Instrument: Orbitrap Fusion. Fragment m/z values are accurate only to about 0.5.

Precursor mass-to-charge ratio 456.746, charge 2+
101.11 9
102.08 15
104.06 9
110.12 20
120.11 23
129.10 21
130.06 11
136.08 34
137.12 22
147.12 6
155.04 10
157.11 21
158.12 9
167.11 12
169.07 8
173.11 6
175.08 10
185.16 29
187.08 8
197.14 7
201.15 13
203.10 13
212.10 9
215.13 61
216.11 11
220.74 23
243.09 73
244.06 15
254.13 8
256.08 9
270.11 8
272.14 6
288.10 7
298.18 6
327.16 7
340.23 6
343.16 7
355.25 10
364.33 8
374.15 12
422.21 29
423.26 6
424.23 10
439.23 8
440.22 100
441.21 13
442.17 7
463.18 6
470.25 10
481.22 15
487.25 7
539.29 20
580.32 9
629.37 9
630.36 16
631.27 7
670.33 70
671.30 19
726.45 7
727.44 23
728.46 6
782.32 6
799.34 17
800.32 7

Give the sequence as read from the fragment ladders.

With a charge of 2+, the precursor at m/z 456.746 amounts to 911.477 Da as a neutral molecule.

Series: y; read from: C-terminus; start: water plus a proton (19.018):
y? 185.16: +166.14 = an unresolved gap
y? 272.14: +86.98 = S
y? 343.16: +71.02 = A
y? 440.22: +97.06 = P
y? 539.29: +99.07 = V
y? 670.33: +131.04 = M
y? 799.34: +129.01 = E
Gap between the last y ion and the whole peptide (MH+): 113.14 = L/I

b series from the N-terminal end, starting value H+ (1.007):
b2 243.09: +242.08 = a gap consistent with E + L/I, or K/Q + N
b3 374.15: +131.06 = M

Partial sequence: LEMVPAS[166.14]. I and L are not distinguished.

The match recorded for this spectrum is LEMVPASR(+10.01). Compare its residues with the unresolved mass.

R(+10.01) accounts for the 166.14 gap (calc. 166.109).
Whole peptide: calculated 911.477 Da, measured 911.477.

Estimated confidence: 99%
Interpreted peaks: 104.06 -> immonium M | 167.11 -> y1-H2O | 185.16 -> y1 | 215.13 -> a2 | 220.74 -> y4++ | 243.09 -> b2 | 254.13 -> y2-H2O | 270.11 -> y5++ | 272.14 -> y2 | 343.16 -> y3 | 374.15 -> b3 | 422.21 -> y4-H2O | 440.22 -> y4 | 441.21 -> y4 isotope | 539.29 -> y5 | 670.33 -> y6 | 671.30 -> y6 isotope | 782.32 -> y7-NH3 | 799.34 -> y7 | 800.32 -> y7 isotope